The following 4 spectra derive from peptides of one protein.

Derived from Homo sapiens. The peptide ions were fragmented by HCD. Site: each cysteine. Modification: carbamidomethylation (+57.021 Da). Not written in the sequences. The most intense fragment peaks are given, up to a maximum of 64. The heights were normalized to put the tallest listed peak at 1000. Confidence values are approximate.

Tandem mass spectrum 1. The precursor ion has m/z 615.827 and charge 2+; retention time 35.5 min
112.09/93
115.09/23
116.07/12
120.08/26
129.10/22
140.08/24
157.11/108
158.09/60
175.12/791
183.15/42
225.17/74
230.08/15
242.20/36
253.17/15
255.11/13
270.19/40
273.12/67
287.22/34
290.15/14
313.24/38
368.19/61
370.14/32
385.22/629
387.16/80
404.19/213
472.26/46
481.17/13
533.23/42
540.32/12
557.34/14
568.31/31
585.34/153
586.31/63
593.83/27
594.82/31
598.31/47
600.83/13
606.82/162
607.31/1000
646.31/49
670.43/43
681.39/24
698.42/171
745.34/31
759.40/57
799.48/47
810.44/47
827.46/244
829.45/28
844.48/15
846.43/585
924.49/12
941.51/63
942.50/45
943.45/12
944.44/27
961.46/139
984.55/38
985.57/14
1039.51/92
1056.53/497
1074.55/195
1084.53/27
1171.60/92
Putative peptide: RIDSLLENDR (confident)
Assigned peaks:
112.09/93 <Imm-R-NH3>
115.09/23 <?>
116.07/12 <?>
120.08/26 <?>
129.10/22 <?>
140.08/24 <?>
157.11/108 <y1-H2O+>
158.09/60 <y1-NH3+>
175.12/791 <y1+>
183.15/42 <?>
225.17/74 <?>
230.08/15 <int(ND)>
242.20/36 <a2+>
253.17/15 <b2-NH3+>
255.11/13 <?>
270.19/40 <b2+>
273.12/67 <y2-NH3+>
287.22/34 <?>
290.15/14 <y2+>
313.24/38 <?>
368.19/61 <b3-NH3+>
370.14/32 <?>
385.22/629 <b3+>
387.16/80 <y3-NH3+>
404.19/213 <y3+>
472.26/46 <b4+>
481.17/13 <?>
533.23/42 <y4+>
540.32/12 <?>
557.34/14 <a5+>
568.31/31 <b5-NH3+>
585.34/153 <b5+>
586.31/63 <?>
593.83/27 <?>
594.82/31 <?>
598.31/47 <?>
600.83/13 <?>
606.82/162 <prec-H2O++>
607.31/1000 <prec-NH3++>
646.31/49 <y5+>
670.43/43 <a6+>
681.39/24 <b6-NH3+>
698.42/171 <b6+>
745.34/31 <?>
759.40/57 <y6+>
799.48/47 <a7+>
810.44/47 <b7-NH3+>
827.46/244 <b7+>
829.45/28 <?>
844.48/15 <?>
846.43/585 <y7+>
924.49/12 <b8-NH3+>
941.51/63 <b8+>
942.50/45 <?>
943.45/12 <y8-H2O+>
944.44/27 <y8-NH3+>
961.46/139 <y8+>
984.55/38 <?>
985.57/14 <?>
1039.51/92 <b9-NH3+>
1056.53/497 <b9+>
1074.55/195 <y9+>
1084.53/27 <?>
1171.60/92 <?>

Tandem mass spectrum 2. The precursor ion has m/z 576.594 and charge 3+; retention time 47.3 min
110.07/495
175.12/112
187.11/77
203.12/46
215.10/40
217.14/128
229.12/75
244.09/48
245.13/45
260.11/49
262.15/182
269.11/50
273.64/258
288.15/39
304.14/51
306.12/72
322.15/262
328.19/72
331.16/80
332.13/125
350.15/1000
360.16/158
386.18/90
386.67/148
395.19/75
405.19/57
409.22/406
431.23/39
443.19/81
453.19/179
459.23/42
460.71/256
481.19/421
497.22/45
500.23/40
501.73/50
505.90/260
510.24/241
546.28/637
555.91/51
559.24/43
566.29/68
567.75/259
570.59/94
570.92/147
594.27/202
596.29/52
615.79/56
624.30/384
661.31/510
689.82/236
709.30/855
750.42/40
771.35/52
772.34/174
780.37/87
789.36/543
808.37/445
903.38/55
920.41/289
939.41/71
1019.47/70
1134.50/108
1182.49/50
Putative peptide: [Gln->pyro-Glu]-QTHMLDVMQDHFSR (confident)
Assigned peaks:
110.07/495 <Imm-H>
175.12/112 <y1+>
187.11/77 <int(DV-CO)>
203.12/46 <?>
215.10/40 <int(DV)>
217.14/128 <int(ML-CO)>
229.12/75 <int(LD)>
244.09/48 <int(QD)>
245.13/45 <int(ML)>
260.11/49 <int(MQ)>
262.15/182 <y2+>
269.11/50 <int(HM)>
273.64/258 <y4++>
288.15/39 <?>
304.14/51 <?>
306.12/72 <?>
322.15/262 <a3+>
328.19/72 <int(LDV)>
331.16/80 <y5++>
332.13/125 <b3-H2O+>
350.15/1000 <b3+>
360.16/158 <int(MLD)>
386.18/90 <y6-H2O++>
386.67/148 <y6-NH3++>
395.19/75 <y6++>
405.19/57 <?>
409.22/406 <y3+>
431.23/39 <?>
443.19/81 <?>
453.19/179 <a4+>
459.23/42 <int(MLDV)>
460.71/256 <y7++>
481.19/421 <b4+>
497.22/45 <int(HMLD)>
500.23/40 <?>
501.73/50 <y8-NH3++>
505.90/260 <y12+++>
510.24/241 <y8++>
546.28/637 <y4+>
555.91/51 <?>
559.24/43 <y9-NH3++>
566.29/68 <?>
567.75/259 <y9++>
570.59/94 <prec-H2O+++>
570.92/147 <prec-NH3+++>
594.27/202 <b5+>
596.29/52 <?>
615.79/56 <y10-NH3++>
624.30/384 <y10++>
661.31/510 <y5+>
689.82/236 <y11++>
709.30/855 <b6+>
750.42/40 <?>
771.35/52 <y6-H2O+>
772.34/174 <y6-NH3+>
780.37/87 <a7+>
789.36/543 <y6+>
808.37/445 <b7+>
903.38/55 <y7-NH3+>
920.41/289 <y7+>
939.41/71 <b8+>
1019.47/70 <y8+>
1134.50/108 <y9+>
1182.49/50 <b10+>

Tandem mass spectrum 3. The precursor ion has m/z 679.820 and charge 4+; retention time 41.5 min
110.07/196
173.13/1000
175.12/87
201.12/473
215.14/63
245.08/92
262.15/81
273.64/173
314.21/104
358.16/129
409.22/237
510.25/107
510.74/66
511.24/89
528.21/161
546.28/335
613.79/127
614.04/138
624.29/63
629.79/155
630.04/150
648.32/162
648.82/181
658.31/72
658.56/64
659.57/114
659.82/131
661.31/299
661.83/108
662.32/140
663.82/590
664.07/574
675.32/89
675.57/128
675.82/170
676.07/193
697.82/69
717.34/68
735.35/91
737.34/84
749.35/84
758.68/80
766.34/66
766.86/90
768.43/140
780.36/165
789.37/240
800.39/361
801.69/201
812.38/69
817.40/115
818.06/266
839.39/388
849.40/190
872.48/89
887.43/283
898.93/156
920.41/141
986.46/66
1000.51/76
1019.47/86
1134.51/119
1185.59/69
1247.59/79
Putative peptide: SLLENDRQQTHM[Oxidation]LDVMQDHFSR (confident)
Assigned peaks:
110.07/196 <Imm-H>
173.13/1000 <a2+>
175.12/87 <y1+>
201.12/473 <b2+>
215.14/63 <?>
245.08/92 <?>
262.15/81 <y2+>
273.64/173 <y4++>
314.21/104 <b3+>
358.16/129 <?>
409.22/237 <y3+>
510.25/107 <?>
510.74/66 <?>
511.24/89 <y12+++>
528.21/161 <?>
546.28/335 <y4+>
613.79/127 <?>
614.04/138 <?>
624.29/63 <y10++>
629.79/155 <y20++++>
630.04/150 <y20++++ iso1>
648.32/162 <?>
648.82/181 <?>
658.31/72 <?>
658.56/64 <?>
659.57/114 <?>
659.82/131 <?>
661.31/299 <y5+>
661.83/108 <b11++>
662.32/140 <?>
663.82/590 <prec-CH4SO++++>
664.07/574 <prec-CH4SO++++ iso1>
675.32/89 <prec-H2O++++>
675.57/128 <prec-NH3++++>
675.82/170 <prec-NH3++++ iso1>
676.07/193 <prec-NH3++++ iso2>
697.82/69 <y11++>
717.34/68 <?>
735.35/91 <b12++>
737.34/84 <?>
749.35/84 <?>
758.68/80 <y18+++>
766.34/66 <y12++>
766.86/90 <?>
768.43/140 <?>
780.36/165 <?>
789.37/240 <y6+>
800.39/361 <?>
801.69/201 <y19+++>
812.38/69 <?>
817.40/115 <?>
818.06/266 <?>
839.39/388 <y20+++>
849.40/190 <b14++>
872.48/89 <?>
887.43/283 <?>
898.93/156 <b15++>
920.41/141 <y7+>
986.46/66 <?>
1000.51/76 <?>
1019.47/86 <y8+>
1134.51/119 <y9+>
1185.59/69 <b10+>
1247.59/79 <y10+>

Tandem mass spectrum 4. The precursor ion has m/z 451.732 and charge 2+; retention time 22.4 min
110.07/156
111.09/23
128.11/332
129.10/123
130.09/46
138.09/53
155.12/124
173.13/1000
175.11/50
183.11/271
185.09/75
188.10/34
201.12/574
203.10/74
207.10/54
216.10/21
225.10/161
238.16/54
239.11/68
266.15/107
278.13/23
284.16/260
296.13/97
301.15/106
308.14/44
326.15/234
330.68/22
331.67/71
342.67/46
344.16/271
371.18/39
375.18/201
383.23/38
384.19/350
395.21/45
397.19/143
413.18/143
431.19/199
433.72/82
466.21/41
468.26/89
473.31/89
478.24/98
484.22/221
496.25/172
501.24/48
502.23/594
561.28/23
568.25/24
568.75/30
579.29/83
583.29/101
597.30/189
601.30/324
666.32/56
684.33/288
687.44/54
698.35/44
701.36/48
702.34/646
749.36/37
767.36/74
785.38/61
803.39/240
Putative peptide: VTTVASHTS (confident)
Assigned peaks:
110.07/156 <Imm-H>
111.09/23 <?>
128.11/332 <?>
129.10/123 <?>
130.09/46 <?>
138.09/53 <?>
155.12/124 <?>
173.13/1000 <a2+>
175.11/50 <int(TT-CO)>
183.11/271 <b2-H2O+>
185.09/75 <int(TT-H2O)>
188.10/34 <?>
201.12/574 <b2+>
203.10/74 <int(TT)>
207.10/54 <y2+>
216.10/21 <y4++>
225.10/161 <int(SH)>
238.16/54 <?>
239.11/68 <int(HT)>
266.15/107 <?>
278.13/23 <int(ASH-H2O)>
284.16/260 <b3-H2O+>
296.13/97 <int(ASH)>
301.15/106 <?>
308.14/44 <?>
326.15/234 <y3-H2O+>
330.68/22 <?>
331.67/71 <?>
342.67/46 <y7-H2O++>
344.16/271 <y3+>
371.18/39 <?>
375.18/201 <?>
383.23/38 <b4-H2O+>
384.19/350 <?>
395.21/45 <int(VASH)>
397.19/143 <int(ASHT)>
413.18/143 <y4-H2O+>
431.19/199 <y4+>
433.72/82 <?>
466.21/41 <?>
468.26/89 <?>
473.31/89 <?>
478.24/98 <?>
484.22/221 <y5-H2O+>
496.25/172 <?>
501.24/48 <?>
502.23/594 <y5+>
561.28/23 <?>
568.25/24 <?>
568.75/30 <?>
579.29/83 <?>
583.29/101 <y6-H2O+>
597.30/189 <?>
601.30/324 <y6+>
666.32/56 <?>
684.33/288 <y7-H2O+>
687.44/54 <?>
698.35/44 <?>
701.36/48 <?>
702.34/646 <y7+>
749.36/37 <?>
767.36/74 <?>
785.38/61 <y8-H2O+>
803.39/240 <y8+>

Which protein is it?
Clusterin (CLU, P10909).

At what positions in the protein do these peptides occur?
RIDSLLENDR (158-167), SLLENDRQQTHMLDVMQDHFSR (161-182), QTHMLDVMQDHFSR (169-182), VTTVASHTS (386-394).

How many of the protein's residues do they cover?
Sequence coverage is 8% (34 of 449 residues).